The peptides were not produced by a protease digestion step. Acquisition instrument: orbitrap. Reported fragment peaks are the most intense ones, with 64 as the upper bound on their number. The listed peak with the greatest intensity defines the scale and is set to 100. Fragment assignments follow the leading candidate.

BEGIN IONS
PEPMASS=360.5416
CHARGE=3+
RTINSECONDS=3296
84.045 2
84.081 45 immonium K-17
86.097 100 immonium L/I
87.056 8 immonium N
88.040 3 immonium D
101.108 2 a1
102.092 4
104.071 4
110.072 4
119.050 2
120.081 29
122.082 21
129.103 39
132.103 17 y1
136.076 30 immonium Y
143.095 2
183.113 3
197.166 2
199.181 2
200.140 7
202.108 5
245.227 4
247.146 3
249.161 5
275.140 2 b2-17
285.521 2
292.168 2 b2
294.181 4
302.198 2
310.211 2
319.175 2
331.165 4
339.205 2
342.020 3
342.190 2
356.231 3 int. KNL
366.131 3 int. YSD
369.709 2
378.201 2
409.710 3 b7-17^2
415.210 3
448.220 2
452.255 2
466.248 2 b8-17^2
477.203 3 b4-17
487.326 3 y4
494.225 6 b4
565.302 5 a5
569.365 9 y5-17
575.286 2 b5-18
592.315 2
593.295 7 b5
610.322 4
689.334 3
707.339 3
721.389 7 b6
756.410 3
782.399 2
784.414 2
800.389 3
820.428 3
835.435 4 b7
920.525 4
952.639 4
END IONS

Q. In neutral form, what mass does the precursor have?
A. Neutral mass: 1078.603 Da; formula: (m/z − 1.00728) × 3.

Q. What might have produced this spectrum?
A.
#1 KYSDVKNLI (confidence 99%)

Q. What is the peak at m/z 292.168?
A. mz=292.168; ion=b2; description=the first 2 residues (KY), charge 1+

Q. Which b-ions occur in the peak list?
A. b2, b4, b5, b6 and b7.

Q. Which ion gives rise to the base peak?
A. What appears at m/z 86.097 is immonium L/I, namely the immonium ion of leucine or isoleucine.

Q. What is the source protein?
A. Zinc finger protein ZFAT (ZFAT, Q9P243), residues 362 to 370.